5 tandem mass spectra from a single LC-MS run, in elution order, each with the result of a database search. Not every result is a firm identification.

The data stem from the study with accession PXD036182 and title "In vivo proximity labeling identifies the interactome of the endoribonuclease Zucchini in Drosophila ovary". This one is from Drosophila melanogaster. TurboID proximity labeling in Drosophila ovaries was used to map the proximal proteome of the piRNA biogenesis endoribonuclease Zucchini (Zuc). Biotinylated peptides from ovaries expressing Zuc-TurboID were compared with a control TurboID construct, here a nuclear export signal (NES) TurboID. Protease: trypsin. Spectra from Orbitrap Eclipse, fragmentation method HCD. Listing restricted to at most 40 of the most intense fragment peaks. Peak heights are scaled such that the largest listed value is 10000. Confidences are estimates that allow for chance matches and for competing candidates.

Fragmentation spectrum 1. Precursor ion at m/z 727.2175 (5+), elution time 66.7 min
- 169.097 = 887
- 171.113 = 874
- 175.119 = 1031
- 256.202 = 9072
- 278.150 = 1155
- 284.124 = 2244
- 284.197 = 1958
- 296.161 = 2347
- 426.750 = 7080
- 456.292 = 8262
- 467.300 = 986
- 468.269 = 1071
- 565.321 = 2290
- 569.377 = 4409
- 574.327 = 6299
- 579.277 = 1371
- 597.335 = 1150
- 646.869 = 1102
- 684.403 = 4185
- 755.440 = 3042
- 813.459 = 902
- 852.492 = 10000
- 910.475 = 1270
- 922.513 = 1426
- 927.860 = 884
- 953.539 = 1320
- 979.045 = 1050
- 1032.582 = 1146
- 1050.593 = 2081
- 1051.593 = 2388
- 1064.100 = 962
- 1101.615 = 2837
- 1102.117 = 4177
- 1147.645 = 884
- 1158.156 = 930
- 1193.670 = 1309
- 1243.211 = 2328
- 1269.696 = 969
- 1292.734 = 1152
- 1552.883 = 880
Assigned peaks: 175.119 -> y1 +R, 456.292 -> y4 +PAI, 569.377 -> y5 +I, 684.403 -> y6 +D, 755.440 -> y7 +A, 852.492 -> y8 +P, 426.750 -> y8++, 953.539 -> y9 +T, 1050.593 -> y10 +P, 1147.645 -> y11 +P, 574.327 -> y11++, 171.113 -> b1 +(cam)-L, 284.197 -> b2 +L, 1193.670 -> b10, 597.335 -> b10++, 1292.734 -> b11 +V, 646.869 -> b11++, 1552.883 -> b13 +FL, 1243.211 -> b21++, 468.269 -> y9-H2O++, 1032.582 -> y10-H2O, 565.321 -> y11-H2O++, 256.202 -> a2, 169.097 -> int PA, 278.150 -> int TPP-H2O, 284.124 -> int PAD, 296.161 -> int TPP, 579.277 -> int PPTPAD, 1051.593 -> y10 iso1
Rank 1: (cam)-LLTQARPQLDVFLKYAKVELTPPTPADIPAIR
Est. probability: 0.40

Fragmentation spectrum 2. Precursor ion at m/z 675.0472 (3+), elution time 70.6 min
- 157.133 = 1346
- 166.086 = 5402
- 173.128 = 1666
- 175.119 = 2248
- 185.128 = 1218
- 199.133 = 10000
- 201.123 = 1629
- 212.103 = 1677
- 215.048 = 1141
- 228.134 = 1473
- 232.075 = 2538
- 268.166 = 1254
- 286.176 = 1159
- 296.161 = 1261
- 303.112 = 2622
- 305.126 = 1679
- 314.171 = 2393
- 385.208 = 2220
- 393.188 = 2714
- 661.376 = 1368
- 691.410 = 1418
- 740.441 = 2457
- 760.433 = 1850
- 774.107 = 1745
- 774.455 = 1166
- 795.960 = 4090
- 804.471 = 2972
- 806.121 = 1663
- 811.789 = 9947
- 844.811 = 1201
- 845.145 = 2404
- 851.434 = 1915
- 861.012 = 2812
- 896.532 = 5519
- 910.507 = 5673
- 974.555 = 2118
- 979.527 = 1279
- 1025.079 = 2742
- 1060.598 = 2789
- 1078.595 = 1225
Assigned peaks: 175.119 -> y1 +R, 661.376 -> y5, 774.455 -> y6 +L, 740.441 -> y12++, 804.471 -> y13++ +Q, 861.012 -> y14++ +I, 896.532 -> y15++ +A, 232.075 -> b2 +AC(cam), 303.112 -> b3 +A, 795.960 -> y13-NH3++
Rank 1: AC(cam)AIQVLSH(cam)VLLNFKPR
Est. probability: 0.35

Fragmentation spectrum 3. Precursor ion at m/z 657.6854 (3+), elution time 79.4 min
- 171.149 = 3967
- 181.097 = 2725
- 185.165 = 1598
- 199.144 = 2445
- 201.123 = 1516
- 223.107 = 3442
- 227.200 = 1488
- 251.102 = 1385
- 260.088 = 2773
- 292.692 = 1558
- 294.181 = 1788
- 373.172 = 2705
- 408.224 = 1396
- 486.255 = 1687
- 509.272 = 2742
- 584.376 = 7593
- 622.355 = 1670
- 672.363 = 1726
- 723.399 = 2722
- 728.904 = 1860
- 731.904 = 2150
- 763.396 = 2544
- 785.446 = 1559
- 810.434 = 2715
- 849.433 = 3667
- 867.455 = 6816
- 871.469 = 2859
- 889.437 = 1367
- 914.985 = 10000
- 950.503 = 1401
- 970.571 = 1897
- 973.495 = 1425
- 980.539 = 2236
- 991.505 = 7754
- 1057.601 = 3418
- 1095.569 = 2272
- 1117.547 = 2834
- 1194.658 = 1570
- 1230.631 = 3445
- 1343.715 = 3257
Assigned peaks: 294.181 -> y2 +FK, 408.224 -> y3 +N, 509.272 -> y4 +T, 622.355 -> y5 +L, 723.399 -> y6 +T, 810.434 -> y7 +S, 867.455 -> y8 +G, 980.539 -> y9 +L, 1117.547 -> y10 +D(na), 1230.631 -> y11 +I, 1343.715 -> y12 +I, 672.363 -> y12++, 728.904 -> y13++ +I, 785.446 -> y14++ +L, 871.469 -> y16++ +GD, 914.985 -> y17++ +S, 950.503 -> y18++ +A, 991.505 -> b10, 973.495 -> b10-H2O, 251.102 -> int ID(na), 260.088 -> int SGD, 373.172 -> int SGDL
Rank 1: AASGDLIIIDLGSTLTNFK with a sodium ion in place of a proton (+21.982 Da); the site is not settled
Est. probability: 0.90

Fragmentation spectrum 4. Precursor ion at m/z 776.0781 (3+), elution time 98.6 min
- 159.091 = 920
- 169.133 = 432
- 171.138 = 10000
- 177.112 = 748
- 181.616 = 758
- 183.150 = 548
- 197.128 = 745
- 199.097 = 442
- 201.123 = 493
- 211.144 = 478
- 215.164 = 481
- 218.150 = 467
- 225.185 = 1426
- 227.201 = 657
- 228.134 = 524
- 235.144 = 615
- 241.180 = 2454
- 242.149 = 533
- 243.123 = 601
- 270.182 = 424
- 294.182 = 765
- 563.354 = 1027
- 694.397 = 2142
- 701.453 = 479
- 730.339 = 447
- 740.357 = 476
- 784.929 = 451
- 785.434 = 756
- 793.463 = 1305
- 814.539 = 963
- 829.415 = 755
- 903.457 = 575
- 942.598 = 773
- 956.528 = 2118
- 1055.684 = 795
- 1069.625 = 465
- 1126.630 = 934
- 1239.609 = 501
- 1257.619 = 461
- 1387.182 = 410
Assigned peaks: 294.182 -> y2 +FK, 197.128 -> y3++ +V, 563.354 -> y5 +GL, 694.397 -> y6 +M, 793.463 -> y7 +V, 956.528 -> y8 +Y, 1069.625 -> y9 +I, 1126.630 -> y10 +G, 784.929 -> y14++, 1257.619 -> b12, 740.357 -> b7-H2O, 1239.609 -> b12-H2O, 270.182 -> int GLV, 785.434 -> y14++ iso1
Rank 1: NN(deam)SLLNTPPTFGIYVMGLVFK
Est. probability: 0.35
Runners-up: N(deam)NSLLNTPPTFGIYVMGLVFK [0.30]; NNSLLN(deam)TPPTFGIYVMGLVFK [0.20]
The peaks do not settle the modification site.
Taxon: Drosophila melanogaster

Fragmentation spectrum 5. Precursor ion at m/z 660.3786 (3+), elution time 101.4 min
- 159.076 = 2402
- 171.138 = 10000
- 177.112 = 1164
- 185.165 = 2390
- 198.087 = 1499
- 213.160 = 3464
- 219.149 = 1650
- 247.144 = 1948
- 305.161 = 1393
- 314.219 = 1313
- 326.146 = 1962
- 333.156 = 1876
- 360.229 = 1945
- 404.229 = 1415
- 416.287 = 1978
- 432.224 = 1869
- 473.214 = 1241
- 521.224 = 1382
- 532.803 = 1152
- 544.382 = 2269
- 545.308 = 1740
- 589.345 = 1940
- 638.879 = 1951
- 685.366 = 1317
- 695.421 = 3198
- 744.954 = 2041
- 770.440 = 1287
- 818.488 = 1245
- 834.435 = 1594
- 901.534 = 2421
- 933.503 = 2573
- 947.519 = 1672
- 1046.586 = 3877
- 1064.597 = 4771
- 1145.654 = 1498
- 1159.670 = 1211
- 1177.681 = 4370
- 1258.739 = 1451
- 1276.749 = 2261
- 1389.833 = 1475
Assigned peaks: 416.287 -> y3 +K(cam)VL, 544.382 -> y4 +K, 901.534 -> y7 +DEI, 1064.597 -> y8 +Y, 532.803 -> y8++, 1177.681 -> y9 +L, 589.345 -> y9++, 1276.749 -> y10 +V, 638.879 -> y10++, 1389.833 -> y11 +L, 695.421 -> y11++, 744.954 -> y12++ +V, 818.488 -> y13++ +F, 159.076 -> b2 +GT, 213.160 -> y2-H2O, 1046.586 -> y8-H2O, 1159.670 -> y9-H2O, 1258.739 -> y10-H2O, 198.087 -> b3-H2O, 326.146 -> b5-H2O, 473.214 -> b6-H2O, 685.366 -> b8-H2O, 219.149 -> int FV-CO, 247.144 -> int FV, 314.219 -> int KK(cam), 333.156 -> int GGAF, 360.229 -> int FVL, 521.224 -> int LYDE
Rank 1: GTGGAFVLVLYDEIKK(cam)VL
Est. probability: 0.65
Runners-up: GTGGAFVLVLYDEIK(cam)KVL [0.05]
The peaks do not settle the modification site.